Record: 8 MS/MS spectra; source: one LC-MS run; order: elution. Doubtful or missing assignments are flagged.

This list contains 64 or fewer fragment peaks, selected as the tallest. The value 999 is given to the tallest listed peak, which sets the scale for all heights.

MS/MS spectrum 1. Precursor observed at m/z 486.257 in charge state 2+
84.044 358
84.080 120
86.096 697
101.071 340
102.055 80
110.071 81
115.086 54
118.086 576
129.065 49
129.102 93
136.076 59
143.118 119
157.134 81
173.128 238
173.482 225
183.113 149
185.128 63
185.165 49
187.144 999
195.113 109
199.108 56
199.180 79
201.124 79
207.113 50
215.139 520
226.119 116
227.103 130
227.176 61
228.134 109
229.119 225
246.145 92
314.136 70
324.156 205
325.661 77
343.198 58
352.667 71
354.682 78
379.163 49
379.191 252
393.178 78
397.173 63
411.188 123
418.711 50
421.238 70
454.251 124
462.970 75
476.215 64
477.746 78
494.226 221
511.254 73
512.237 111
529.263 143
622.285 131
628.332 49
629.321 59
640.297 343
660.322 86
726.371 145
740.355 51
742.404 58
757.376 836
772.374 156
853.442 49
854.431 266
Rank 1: not identified

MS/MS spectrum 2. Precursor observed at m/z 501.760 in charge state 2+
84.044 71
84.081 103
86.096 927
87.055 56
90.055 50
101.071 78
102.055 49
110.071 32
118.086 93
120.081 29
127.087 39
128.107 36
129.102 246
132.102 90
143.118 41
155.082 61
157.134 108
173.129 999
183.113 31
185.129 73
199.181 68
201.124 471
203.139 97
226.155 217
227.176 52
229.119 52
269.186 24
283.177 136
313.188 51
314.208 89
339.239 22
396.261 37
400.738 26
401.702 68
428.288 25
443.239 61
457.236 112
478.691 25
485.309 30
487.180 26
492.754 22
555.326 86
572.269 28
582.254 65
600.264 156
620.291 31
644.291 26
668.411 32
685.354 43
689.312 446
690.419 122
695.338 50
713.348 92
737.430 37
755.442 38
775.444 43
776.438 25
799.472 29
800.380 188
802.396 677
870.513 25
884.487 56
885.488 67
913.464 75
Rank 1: KPLGSDDSLA [0.80]
Explained peaks: 84.081 = imm(K-NH3), 86.096 = imm(L/I), 90.055 = y1, 185.129 = y2-H2O, 203.139 = y2, 226.155 = b2, 339.239 = b3, 396.261 = b4, 457.236 = b9^2+, 492.754 = prec-H2O^2+, 685.354 = a7, 695.338 = b7-H2O, 713.348 = b7, 800.380 = b8, 913.464 = b9

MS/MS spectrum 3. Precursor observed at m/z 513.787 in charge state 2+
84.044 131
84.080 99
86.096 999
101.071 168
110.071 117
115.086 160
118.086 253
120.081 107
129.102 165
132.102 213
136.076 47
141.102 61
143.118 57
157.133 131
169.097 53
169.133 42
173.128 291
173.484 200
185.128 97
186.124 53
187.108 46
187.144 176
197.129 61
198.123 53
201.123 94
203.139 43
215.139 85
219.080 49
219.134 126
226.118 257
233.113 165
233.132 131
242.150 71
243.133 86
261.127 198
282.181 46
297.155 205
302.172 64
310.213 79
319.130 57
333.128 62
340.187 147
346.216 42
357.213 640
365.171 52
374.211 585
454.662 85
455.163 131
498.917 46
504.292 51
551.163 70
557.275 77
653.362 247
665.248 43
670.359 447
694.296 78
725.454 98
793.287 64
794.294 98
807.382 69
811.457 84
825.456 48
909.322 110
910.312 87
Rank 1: M(+15.99)LIPAQPQL [0.75]
Explained peaks: 84.044 = imm(Q-NH3), 86.096 = imm(L/I), 101.071 = imm(Q), 132.102 = y1, 141.102 = int(PA-CO), 169.097 = int(PA), 197.129 = b2-CH4SO, 198.123 = int(QP-CO), 226.118 = int(QP), 233.132 = a2, 242.150 = y2-H2O, 243.133 = y2-NH3, 261.127 = b2, 282.181 = int(IPA), 297.155 = int(PAQ), 310.213 = b3-CH4SO, 340.187 = y3-NH3, 346.216 = a3, 357.213 = y3, 374.211 = b3, 653.362 = y6, 670.359 = b6

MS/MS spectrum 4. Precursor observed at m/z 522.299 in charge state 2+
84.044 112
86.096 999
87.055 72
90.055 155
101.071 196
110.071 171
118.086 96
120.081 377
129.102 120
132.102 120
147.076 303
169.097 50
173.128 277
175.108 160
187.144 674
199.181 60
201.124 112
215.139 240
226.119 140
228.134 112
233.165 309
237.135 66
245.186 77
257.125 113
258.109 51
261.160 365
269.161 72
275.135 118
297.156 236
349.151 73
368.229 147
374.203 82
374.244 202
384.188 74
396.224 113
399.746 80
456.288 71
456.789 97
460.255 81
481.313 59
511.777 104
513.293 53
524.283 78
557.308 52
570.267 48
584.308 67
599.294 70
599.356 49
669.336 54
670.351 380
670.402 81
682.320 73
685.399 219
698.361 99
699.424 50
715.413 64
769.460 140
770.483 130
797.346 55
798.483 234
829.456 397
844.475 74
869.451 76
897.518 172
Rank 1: no confident match

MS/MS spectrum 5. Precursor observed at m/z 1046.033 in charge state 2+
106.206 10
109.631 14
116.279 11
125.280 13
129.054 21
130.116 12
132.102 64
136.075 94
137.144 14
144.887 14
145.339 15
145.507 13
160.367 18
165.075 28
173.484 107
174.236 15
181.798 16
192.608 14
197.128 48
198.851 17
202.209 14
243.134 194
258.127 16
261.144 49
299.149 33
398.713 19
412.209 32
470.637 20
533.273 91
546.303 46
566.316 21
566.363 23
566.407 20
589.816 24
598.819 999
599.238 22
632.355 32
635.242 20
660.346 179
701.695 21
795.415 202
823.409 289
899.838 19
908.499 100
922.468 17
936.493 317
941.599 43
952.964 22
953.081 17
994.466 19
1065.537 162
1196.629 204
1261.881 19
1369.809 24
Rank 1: none found

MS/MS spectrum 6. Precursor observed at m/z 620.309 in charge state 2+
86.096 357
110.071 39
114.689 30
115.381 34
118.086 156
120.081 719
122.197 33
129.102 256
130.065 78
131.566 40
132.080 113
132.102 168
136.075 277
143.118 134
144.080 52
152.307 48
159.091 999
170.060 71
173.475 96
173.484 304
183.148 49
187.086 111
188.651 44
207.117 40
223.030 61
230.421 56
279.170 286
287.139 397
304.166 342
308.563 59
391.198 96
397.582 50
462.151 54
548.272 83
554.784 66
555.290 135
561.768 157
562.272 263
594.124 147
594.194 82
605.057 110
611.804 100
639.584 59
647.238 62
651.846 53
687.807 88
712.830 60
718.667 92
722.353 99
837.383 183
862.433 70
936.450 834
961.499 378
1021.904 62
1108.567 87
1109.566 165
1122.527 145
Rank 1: KLYDMADVWV [0.85]
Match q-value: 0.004
Protein's organism: Homo sapiens
Explained peaks: 86.096 = imm(L/I), 118.086 = y1, 136.075 = imm(Y), 159.091 = imm(W), 304.166 = y2, 561.768 = b9^2+, 722.353 = b6, 837.383 = b7, 936.450 = b8, 1122.527 = b9
Another precursor seems to contribute: GLYGIKDDVFL/2 at m/z 620.34, with 132.102 = y1, 279.170 = y2, 391.198 = b4, 862.433 = b8, 961.499 = b9, 1108.567 = b10

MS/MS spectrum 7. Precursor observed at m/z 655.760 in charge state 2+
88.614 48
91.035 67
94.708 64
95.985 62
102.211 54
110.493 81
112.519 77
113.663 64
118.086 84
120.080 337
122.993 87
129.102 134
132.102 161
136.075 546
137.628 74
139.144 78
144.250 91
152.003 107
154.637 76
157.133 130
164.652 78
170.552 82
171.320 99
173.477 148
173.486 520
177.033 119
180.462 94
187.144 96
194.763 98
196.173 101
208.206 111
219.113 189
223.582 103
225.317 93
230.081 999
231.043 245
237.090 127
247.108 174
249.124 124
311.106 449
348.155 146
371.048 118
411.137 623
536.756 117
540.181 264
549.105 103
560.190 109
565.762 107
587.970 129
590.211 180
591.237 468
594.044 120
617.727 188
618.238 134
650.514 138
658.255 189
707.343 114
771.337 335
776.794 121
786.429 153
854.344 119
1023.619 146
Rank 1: not identified

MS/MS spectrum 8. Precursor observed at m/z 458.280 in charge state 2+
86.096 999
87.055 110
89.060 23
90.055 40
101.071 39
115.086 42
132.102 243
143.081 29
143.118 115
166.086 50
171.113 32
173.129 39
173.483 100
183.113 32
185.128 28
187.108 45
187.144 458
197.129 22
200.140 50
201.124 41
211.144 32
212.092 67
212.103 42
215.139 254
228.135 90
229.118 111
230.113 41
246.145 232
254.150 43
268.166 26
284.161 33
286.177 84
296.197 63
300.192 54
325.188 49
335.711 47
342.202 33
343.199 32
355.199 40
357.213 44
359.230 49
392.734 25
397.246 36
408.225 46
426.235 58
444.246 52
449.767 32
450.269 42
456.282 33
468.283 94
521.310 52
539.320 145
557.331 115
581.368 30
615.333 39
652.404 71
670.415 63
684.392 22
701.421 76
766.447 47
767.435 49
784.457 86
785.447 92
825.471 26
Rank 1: TLAASILNI [0.95]
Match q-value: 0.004
Protein's organism: Homo sapiens
Explained peaks: 86.096 = imm(L/I), 87.055 = imm(N), 115.086 = int(AA-CO), 132.102 = y1, 143.081 = int(AA), 173.129 = int(SI-CO), 183.113 = int(SI-H2O), 185.128 = int(LA), 187.144 = a2, 197.129 = b2-H2O, 201.124 = int(SI), 212.103 = int(AAS-H2O), 215.139 = b2, 228.135 = y2-H2O, 229.118 = y2-NH3, 230.113 = int(AAS), 246.145 = y2, 268.166 = b3-H2O, 286.177 = b3, 342.202 = y3-NH3, 343.199 = int(LAAS), 357.213 = b4, 359.230 = y3, 426.235 = b5-H2O, 444.246 = b5, 449.767 = prec-NH3^2+, 539.320 = b6-H2O, 557.331 = b6, 652.404 = b7-H2O, 670.415 = b7, 684.392 = y7-NH3, 701.421 = y7, 766.447 = b8-H2O, 767.435 = b8-NH3, 784.457 = b8

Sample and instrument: Source organism: Homo sapiens. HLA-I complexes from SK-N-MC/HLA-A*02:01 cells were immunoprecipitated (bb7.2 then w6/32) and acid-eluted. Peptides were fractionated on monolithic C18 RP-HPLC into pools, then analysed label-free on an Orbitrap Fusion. Sample conditions: run type: fraction series; strain: SK-N-MC expressing HLA-A*02:01; material: cells; health: Ewing sarcoma; treatment: interferon gamma; dose: 100 IU/mL; time: 24 h; extract: HLA class I peptides (bb7.2 immunoprecipitation); fraction: 2. No protease was added before measurement. Spectra from Orbitrap Fusion, fragmentation method HCD.